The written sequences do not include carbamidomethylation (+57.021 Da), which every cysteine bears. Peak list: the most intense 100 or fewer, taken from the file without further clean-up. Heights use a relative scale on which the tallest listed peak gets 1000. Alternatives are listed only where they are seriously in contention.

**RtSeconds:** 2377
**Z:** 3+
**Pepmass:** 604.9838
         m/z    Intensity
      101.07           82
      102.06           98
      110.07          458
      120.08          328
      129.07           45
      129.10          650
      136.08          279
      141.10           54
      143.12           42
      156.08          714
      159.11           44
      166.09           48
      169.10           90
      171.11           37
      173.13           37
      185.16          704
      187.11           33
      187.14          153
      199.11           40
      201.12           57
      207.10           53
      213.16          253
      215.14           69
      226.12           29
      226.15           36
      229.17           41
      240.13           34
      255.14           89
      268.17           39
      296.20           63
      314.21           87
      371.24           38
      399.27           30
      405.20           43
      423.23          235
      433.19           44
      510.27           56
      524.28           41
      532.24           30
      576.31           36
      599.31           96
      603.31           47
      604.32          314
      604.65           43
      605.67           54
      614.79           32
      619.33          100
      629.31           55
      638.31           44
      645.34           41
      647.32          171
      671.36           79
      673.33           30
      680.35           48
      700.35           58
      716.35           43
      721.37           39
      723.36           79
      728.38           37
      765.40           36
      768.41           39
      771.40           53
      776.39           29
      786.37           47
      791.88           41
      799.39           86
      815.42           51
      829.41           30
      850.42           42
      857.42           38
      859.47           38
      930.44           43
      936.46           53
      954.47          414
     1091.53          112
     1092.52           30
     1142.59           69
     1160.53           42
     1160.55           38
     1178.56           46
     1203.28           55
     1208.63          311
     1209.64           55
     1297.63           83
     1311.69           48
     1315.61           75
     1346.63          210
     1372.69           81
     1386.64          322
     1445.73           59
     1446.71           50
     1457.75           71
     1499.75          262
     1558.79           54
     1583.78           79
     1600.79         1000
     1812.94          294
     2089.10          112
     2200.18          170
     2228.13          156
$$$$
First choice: LVTLASHHPADFTPAVH (0.99)
Chemical formula: C83H125N23O23
Calculated mass: 1811.9319 Da
Mass error: -1.3 ppm
Matched intensity: 59%
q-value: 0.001
Fragment annotation: 156.08 -> y1; 255.14 -> y2; 423.23 -> y4; 524.28 -> y5; 671.36 -> y6; 786.37 -> y7; 857.42 -> y8; 954.47 -> y9; 1091.53 -> y10; 614.79 -> y11++; 1315.61 -> y12; 1386.64 -> y13; 1499.75 -> y14; 1600.79 -> y15; 850.42 -> y16++; 213.16 -> b2; 314.21 -> b3; 859.47 -> b8; 1142.59 -> b11; 645.34 -> b12++; 1558.79 -> b15; 936.46 -> y9-H2O; 791.88 -> y15-H2O++; 296.20 -> b3-H2O; 1372.69 -> b13-H2O; 185.16 -> a2; 599.31 -> p-NH3+++; 1812.94 -> p; 141.10 -> internal PA-CO; 143.12 -> internal AV-CO; 169.10 -> internal PA; 171.11 -> internal AV; 173.13 -> internal VT-CO; 187.14 -> internal TL-CO; 199.11 -> internal TP; 201.12 -> internal VT; 215.14 -> internal TL; 268.17 -> internal PAV; 433.19 -> internal ASHH; 532.24 -> internal PADFT; 110.07 -> immonium H; 120.08 -> immonium F

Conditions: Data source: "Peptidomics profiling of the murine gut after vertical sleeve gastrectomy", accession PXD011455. Sample species: Mus musculus. Sample conditions: extract: 80% acetonitrile supernatant, HLB solid phase extraction, reduced and alkylated peptides. Undigested sample; no protease applied. Note that the instrument was Q Exactive.